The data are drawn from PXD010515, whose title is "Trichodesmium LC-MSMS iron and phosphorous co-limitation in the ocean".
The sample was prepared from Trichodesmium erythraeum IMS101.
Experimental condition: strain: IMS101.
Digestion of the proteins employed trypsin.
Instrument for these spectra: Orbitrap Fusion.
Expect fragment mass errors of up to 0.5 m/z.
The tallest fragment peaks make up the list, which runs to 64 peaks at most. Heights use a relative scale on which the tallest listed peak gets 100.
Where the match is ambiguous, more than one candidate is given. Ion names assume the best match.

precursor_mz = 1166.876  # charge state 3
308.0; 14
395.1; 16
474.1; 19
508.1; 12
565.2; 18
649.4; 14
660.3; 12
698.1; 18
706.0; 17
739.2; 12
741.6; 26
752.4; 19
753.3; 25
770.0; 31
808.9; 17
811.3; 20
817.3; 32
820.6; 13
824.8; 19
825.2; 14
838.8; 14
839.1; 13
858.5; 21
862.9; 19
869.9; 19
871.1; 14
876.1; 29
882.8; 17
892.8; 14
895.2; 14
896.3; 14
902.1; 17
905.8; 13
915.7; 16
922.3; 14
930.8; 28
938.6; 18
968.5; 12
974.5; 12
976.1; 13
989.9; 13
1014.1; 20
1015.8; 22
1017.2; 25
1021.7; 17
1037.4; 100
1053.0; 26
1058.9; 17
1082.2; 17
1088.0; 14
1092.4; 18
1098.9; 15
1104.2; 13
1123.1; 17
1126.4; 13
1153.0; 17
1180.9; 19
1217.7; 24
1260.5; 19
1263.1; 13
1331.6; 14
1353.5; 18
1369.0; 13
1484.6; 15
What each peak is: y8 770.0, y16²⁺ 817.3, b3 +VAH 308.0, b4 +S 395.1, b5 +I 508.1, b6 +G 565.2, y8-NH3 or y15²⁺ 753.3
Candidates, best first:
* VAHSIGVSVEGELGC(cam)LGSLETGM(ox)GDKEDGHGAEGK (very likely)
PTMs: carbamidomethylation on C15 and oxidation on M23
Bond coverage: 6 of 34
Source protein: Fructose-1,6-bisphosphate aldolase (Tery_4099, Q10XB7)
Protein positions: 131-165
Taxon: Trichodesmium erythraeum
Precursor neutral mass: 3497.606 Da